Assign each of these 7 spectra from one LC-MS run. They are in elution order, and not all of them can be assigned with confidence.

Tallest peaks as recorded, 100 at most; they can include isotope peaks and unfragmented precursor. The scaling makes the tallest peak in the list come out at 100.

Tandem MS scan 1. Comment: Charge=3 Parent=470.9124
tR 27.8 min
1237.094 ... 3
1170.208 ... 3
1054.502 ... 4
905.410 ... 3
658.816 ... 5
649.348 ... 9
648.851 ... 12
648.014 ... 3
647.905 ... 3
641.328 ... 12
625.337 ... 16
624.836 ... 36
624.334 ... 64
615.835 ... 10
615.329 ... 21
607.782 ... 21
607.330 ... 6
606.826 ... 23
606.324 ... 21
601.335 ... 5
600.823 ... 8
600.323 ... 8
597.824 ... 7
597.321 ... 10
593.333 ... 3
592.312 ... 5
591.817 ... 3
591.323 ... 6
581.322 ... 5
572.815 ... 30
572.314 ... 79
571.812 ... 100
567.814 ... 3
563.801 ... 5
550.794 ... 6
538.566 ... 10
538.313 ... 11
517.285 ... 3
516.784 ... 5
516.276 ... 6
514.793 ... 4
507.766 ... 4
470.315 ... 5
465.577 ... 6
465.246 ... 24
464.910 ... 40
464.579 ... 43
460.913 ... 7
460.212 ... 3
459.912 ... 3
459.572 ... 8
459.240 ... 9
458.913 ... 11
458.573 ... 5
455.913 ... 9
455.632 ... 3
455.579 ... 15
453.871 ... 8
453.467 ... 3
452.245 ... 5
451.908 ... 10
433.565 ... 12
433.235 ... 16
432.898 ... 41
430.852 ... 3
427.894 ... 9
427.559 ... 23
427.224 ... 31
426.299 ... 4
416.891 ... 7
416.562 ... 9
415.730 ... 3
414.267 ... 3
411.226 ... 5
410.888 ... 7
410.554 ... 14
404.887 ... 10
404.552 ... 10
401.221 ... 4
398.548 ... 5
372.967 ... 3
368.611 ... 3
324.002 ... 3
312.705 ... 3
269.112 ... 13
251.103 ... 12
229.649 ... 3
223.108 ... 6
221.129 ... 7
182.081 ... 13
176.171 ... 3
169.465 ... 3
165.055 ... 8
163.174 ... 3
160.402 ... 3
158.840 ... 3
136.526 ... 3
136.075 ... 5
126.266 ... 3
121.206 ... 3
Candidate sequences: unknown

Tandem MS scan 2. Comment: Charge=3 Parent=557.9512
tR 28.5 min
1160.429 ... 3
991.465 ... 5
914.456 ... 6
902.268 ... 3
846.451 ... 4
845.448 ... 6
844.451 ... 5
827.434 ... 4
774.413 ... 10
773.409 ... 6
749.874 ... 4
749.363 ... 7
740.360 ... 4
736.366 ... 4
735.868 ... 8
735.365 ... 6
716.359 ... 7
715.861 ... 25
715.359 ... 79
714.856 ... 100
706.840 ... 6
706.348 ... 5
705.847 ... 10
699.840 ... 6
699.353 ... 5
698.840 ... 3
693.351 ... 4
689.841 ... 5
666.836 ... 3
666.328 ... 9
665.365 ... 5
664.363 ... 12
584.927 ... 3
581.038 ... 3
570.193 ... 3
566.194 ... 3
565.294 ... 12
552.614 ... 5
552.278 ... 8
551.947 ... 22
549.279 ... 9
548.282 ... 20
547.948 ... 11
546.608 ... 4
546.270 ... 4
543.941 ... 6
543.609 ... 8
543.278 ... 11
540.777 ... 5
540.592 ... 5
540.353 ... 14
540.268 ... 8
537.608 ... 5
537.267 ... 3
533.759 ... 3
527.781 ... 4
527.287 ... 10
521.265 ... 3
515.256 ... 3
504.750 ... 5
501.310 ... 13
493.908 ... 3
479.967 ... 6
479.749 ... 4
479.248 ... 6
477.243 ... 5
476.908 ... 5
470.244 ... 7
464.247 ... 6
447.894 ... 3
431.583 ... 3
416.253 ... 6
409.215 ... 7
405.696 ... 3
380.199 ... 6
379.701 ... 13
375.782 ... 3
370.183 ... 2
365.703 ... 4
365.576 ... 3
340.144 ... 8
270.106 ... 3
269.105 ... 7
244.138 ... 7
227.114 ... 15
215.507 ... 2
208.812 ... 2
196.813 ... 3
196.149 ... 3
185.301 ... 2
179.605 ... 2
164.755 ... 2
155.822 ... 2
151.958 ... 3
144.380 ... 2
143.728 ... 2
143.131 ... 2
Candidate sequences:
- SRPSSSRSYVTTSTR | 99%
Marked peaks: 227.114: b2-NH3; 244.138: b2; 379.701: b7++; 380.199: b7++ M+1; 405.696: y7-NH3++; 464.247: y4; 476.908: y13+++; 477.243: y13+++ M+1; 504.750: b9++; 515.256: b5; 551.947: parent-H2O+++; 552.278: parent-H2O+++ M+1; 552.614: parent-H2O+++ M+2; 565.294: y5; 664.363: y6; 665.365: y6 M+1; 666.328: y12++; 689.841: b13-H2O++; 698.840: b13++; 705.847: y13-H2O++; 706.348: y13-H2O++ M+1; 714.856: y13++; 715.359: y13++ M+1; 715.861: y13++ M+2; 716.359: y13++ M+3; 740.360: b14-H2O++; 749.363: b14++; 827.434: y7; 914.456: y8; 991.465: b9-NH3

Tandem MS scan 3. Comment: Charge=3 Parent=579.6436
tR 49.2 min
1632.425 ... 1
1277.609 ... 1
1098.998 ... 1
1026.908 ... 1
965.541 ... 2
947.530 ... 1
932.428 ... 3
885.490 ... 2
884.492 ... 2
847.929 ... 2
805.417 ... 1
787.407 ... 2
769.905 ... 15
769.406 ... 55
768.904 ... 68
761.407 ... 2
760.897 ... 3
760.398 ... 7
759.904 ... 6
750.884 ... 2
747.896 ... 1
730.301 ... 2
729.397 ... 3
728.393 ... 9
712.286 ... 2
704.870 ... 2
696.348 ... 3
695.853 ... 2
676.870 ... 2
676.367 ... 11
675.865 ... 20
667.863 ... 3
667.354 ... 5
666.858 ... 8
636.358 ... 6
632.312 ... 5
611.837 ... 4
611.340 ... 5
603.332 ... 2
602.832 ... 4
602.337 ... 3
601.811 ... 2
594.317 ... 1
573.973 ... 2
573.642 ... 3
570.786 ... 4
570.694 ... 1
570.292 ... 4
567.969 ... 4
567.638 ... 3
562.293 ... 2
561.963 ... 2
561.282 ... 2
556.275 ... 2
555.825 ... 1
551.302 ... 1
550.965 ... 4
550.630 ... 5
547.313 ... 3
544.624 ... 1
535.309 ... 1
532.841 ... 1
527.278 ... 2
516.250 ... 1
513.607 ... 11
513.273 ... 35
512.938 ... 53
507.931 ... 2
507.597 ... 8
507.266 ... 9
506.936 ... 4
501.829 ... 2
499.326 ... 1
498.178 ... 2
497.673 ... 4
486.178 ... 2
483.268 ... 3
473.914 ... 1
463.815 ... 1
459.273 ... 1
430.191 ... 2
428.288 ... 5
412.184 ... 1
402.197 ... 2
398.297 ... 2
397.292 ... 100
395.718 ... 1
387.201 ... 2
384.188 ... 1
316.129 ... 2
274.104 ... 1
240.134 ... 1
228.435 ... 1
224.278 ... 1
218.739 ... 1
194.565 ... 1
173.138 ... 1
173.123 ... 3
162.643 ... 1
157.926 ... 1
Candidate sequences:
- SLWEQKGGSKTSSTIK | 90%
Marked peaks: 387.201: b3; 483.268: y10++; 512.938: y14+++; 513.273: y14+++ M+1; 513.607: y14+++ M+2; 516.250: b4; 535.309: y5; 547.313: y11++; 550.630: y15+++; 550.965: y15+++ M+1; 551.302: y15+++ M+2; 573.642: parent-H2O+++; 573.973: parent-H2O+++ M+1; 601.811: b11++; 602.337: y12-H2O++; 602.832: y12-NH3++; 603.332: y12-NH3++ M+1; 611.340: y12++; 611.837: y12++ M+1; 636.358: y6; 666.858: y13-H2O++; 667.354: y13-H2O++ M+1; 675.865: y13++; 676.367: y13++ M+1; 676.870: y13++ M+2; 759.904: y14-H2O++; 760.398: y14-NH3++; 760.897: y14-NH3++ M+1; 768.904: y14++; 769.406: y14++ M+1; 769.905: y14++ M+2; 787.407: b15-NH3++; 947.530: y10-H2O; 965.541: y10

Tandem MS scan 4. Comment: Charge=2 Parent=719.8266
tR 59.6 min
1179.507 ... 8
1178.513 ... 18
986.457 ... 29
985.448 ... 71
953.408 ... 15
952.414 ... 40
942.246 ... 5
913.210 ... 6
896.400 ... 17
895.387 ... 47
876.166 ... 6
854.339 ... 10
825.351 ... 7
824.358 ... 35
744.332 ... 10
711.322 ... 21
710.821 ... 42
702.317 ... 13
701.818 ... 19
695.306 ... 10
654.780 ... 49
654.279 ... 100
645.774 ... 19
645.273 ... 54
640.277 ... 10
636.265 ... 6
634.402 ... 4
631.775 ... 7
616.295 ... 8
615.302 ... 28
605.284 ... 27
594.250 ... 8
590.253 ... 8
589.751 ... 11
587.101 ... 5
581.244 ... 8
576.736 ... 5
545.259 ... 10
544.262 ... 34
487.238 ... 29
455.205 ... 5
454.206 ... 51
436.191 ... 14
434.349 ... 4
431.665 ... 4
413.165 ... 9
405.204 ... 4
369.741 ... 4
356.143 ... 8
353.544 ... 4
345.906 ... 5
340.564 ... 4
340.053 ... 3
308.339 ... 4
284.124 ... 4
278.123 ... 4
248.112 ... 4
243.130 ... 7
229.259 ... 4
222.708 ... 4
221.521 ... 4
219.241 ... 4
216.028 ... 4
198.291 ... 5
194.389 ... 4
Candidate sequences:
- SAHGTPGSEAGPEEL | 99%
Marked peaks: 243.130: y2-H2O; 278.123: b3-H2O; 284.124: int(GPE); 356.143: int(PEE); 413.165: int(GPEE); 436.191: b5-H2O; 454.206: b5; 455.205: b5 M+1; 487.238: y4; 544.262: y5; 589.751: b13++; 590.253: b13++ M+1; 615.302: y6; 631.775: y13-H2O++; 645.273: b14-H2O++; 645.774: b14-H2O++ M+1; 654.279: b14++; 654.780: b14++ M+1; 695.306: b8; 710.821: parent-H2O++; 711.322: parent-H2O++ M+1; 744.332: y7; 824.358: b9; 895.387: b10; 952.414: b11; 985.448: y10; 986.457: y10 M+1; 1178.513: b13; 1179.507: b13 M+1

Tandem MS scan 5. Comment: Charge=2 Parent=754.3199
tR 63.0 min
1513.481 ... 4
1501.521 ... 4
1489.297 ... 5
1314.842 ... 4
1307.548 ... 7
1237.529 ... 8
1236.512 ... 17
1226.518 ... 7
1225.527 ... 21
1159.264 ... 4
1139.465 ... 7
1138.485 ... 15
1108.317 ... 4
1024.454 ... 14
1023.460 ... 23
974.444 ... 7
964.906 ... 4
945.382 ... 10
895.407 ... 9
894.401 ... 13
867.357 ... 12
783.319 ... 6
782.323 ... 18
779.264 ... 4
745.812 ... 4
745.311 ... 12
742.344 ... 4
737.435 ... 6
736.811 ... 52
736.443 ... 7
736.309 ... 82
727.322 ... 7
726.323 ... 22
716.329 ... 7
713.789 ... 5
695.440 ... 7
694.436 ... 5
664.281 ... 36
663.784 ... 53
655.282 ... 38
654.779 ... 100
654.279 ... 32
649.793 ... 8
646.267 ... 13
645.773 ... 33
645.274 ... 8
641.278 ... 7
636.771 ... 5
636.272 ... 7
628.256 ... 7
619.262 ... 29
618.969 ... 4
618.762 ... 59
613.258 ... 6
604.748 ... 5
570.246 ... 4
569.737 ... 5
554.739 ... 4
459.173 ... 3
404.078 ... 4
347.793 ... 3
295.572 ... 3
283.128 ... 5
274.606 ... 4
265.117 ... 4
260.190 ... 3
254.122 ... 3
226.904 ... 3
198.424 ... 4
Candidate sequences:
- AEAPGHYPAEDSTY | 99%
Marked peaks: 265.117: y2-H2O; 283.128: y2; 569.737: b11++; 570.246: y10++; 613.258: b12++; 618.762: y11++; 619.262: y11++ M+1; 645.274: y12-H2O++; 654.279: y12++; 654.779: b13-H2O++; 655.282: b13-H2O++ M+1; 663.784: b13++; 664.281: b13++ M+1; 726.323: b7; 727.322: b7 M+1; 745.311: parent-H2O++; 745.812: parent-H2O++ M+1; 782.323: y7; 894.401: b9; 895.407: b9 M+1; 945.382: y8; 1023.460: b10; 1138.485: b11; 1139.465: y10; 1225.527: b12; 1236.512: y11; 1307.548: y12

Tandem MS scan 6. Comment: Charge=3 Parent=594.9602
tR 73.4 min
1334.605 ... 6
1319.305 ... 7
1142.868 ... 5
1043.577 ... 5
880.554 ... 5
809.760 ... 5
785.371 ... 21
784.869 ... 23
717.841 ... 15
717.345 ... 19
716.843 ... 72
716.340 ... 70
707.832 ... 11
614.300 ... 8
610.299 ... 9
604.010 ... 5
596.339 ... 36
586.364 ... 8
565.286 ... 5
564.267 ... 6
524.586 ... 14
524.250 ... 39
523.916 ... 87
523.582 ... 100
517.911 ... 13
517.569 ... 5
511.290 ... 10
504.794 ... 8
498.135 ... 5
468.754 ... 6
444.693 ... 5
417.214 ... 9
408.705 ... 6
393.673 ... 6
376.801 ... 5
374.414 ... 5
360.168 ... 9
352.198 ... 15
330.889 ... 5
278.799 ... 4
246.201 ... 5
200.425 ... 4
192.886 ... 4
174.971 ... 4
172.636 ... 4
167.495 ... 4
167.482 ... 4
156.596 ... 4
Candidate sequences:
- TLHPDLGTDKDKEQW | 90%
Marked peaks: 352.198: b3; 408.705: y6-NH3++; 417.214: y6++; 523.582: y13+++; 523.916: y13+++ M+1; 524.250: y13+++ M+2; 524.586: y13+++ M+3; 564.267: b5; 610.299: y10++; 707.832: y12-NH3++; 716.340: y12++; 716.843: y12++ M+1; 717.345: y12++ M+2; 717.841: y12++ M+3; 784.869: y13++; 785.371: y13++ M+1; 1334.605: y11

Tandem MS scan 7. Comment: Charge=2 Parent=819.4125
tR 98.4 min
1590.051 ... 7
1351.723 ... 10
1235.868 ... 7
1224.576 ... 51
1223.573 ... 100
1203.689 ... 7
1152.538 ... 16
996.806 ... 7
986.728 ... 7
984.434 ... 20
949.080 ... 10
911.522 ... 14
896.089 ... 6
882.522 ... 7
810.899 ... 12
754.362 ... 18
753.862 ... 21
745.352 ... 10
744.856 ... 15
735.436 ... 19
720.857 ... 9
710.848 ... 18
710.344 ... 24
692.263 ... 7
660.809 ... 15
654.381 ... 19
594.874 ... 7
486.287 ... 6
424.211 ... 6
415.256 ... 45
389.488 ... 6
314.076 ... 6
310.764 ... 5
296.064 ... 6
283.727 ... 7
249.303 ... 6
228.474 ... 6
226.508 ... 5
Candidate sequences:
- AQSYGGYKEPAAPVSI | 90%
Marked peaks: 415.256: y4; 486.287: y5; 654.381: y7; 660.809: b13++; 710.344: b14++; 710.848: b14++ M+1; 744.856: b15-H2O++; 745.352: b15-H2O++ M+1; 753.862: b15++; 754.362: b15++ M+1; 810.899: parent-NH3++; 911.522: y9; 984.434: b9; 1152.538: b11; 1223.573: b12; 1224.576: b12 M+1

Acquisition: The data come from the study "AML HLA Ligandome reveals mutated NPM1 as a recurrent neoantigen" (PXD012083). This one is from Homo sapiens. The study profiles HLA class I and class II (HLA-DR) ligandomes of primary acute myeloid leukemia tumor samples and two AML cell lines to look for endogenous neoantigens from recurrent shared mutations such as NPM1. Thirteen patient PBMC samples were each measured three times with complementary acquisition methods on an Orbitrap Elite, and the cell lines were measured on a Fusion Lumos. The sample: material: peripheral blood mononuclear cells; clinical group: acute myeloid leukemia; extract: HLA-bound peptides (immunoprecipitation). Which protease was used? None; the peptides were measured undigested. Fragmentation by CID.